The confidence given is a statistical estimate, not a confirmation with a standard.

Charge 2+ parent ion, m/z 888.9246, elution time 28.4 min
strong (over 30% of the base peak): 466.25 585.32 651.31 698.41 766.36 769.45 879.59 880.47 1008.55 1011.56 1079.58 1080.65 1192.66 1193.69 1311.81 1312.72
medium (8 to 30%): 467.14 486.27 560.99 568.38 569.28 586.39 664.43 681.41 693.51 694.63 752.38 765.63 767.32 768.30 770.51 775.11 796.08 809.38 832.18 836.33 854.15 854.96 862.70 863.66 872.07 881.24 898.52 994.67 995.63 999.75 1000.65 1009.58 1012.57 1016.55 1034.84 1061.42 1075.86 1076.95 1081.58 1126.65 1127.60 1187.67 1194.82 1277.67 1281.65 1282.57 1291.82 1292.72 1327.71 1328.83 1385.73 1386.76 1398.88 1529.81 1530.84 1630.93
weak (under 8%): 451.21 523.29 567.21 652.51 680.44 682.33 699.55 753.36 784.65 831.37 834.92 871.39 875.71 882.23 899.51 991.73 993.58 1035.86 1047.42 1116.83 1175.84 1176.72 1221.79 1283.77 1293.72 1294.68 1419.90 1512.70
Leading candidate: DNQQVIAEIDGQSMTK
Probability: 0.99
PTMs: none | Formula: C72H121N21O29S | Monoisotopic mass: 1775.8360 Da | Explained intensity: 61% | Cleavages seen: 10 of 15 | Protein's organism: Eubacterium limosum
Fragment assignments: 466.25 = y4; 651.31 = y6; 766.36 = y7; 879.59 = y8; 1008.55 = y9; 1079.58 = y10; 1192.66 = y11; 1291.82 = y12; 1419.90 = y13; 486.27 = b4; 585.32 = b5; 698.41 = b6; 769.45 = b7; 898.52 = b8; 1011.56 = b9; 1126.65 = b10; 1311.81 = b12; 1630.93 = b15; 567.21 = b5-H2O; 568.38 = b5-NH3; 680.44 = b6-H2O; 681.41 = b6-NH3; 752.38 = b7-NH3; 993.58 = b9-H2O; 1512.70 = b14-NH3; 1529.81 = b14 or y14-H2O; 467.14 = y4 M+1; 586.39 = b5 M+1; 682.33 = b6-NH3 M+1; 699.55 = b6 M+1; 753.36 = b7-NH3 M+1; 767.32 = y7 M+1; 770.51 = b7 M+1; 1009.58 = y9 M+1; 1012.57 = b9 M+1; 1080.65 = y10 M+1; 1127.60 = b10 M+1; 1193.69 = y11 M+1; 1292.72 = y12 M+1; 1312.72 = b12 M+1

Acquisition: Taxonomy: Eubacterium limosum. The sample: strain: ATCC 8486; material: cells; medium: defined medium with 50 mM proline betaine; treatment: growth substrate proline betaine. Peptides were generated by digestion with trypsin. What were the spectra measured on? Orbitrap Fusion. Fragment tolerance: 0.5 m/z.